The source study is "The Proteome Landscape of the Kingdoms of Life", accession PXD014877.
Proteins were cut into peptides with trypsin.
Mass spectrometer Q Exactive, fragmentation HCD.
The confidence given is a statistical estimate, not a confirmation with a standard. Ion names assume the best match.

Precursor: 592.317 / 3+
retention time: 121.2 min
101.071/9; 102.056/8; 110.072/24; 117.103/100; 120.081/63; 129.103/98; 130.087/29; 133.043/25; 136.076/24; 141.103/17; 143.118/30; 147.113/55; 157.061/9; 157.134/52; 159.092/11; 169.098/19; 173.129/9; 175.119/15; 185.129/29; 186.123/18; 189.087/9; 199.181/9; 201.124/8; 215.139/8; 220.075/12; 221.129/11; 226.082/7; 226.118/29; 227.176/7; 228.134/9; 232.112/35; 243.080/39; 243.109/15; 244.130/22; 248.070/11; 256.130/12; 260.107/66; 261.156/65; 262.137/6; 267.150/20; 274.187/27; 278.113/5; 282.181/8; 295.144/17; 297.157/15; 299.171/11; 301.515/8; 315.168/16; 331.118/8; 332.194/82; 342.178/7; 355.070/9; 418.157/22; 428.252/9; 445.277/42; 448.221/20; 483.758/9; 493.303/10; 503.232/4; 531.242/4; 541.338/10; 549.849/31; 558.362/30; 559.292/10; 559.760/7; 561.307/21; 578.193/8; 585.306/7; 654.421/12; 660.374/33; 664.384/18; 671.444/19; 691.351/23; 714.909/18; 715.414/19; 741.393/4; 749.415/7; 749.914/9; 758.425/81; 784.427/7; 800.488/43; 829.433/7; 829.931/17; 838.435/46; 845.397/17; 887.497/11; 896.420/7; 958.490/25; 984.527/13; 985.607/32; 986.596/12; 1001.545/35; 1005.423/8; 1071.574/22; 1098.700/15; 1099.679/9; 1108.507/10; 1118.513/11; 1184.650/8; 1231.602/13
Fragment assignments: [(147.113, "y1"), (261.156, "y2"), (332.194, "y3"), (445.277, "y4"), (558.362, "y5"), (671.444, "y6"), (800.488, "y7"), (985.607, "y8"), (493.303, "y8^2+"), (1098.700, "y9"), (549.849, "y9^2+"), (664.384, "y11^2+"), (714.909, "y12^2+"), (758.425, "y13^2+"), (838.435, "y14^2+"), (559.292, "y14^3+"), (260.107, "b2"), (129.103, "y1-18"), (130.087, "y1-17"), (244.130, "y2-17"), (315.168, "y3-17"), (428.252, "y4-17"), (541.338, "y5-17"), (654.421, "y6-17"), (749.415, "y13-18^2+"), (749.914, "y13-17^2+"), (829.433, "y14-18^2+"), (829.931, "y14-17^2+"), (232.112, "a2"), (299.171, "int IAN"), (418.157, "int STND"), (102.056, "imm E"), (133.043, "imm C(cam)"), (715.414, "y12^2+ 13C")]
Shortlist: {"VC[Carbamidomethyl]STNDLK[Carbamidomethyl]ELLIANK": "strong"}
Theoretical neutral mass: 1773.9295 Da; Bonds covered: 13 of 14; Source protein: Poly [ADP-ribose] polymerase 1 (PARP1, P26446); Taxon: Gallus gallus; Order not shown by the fragments: N5-D6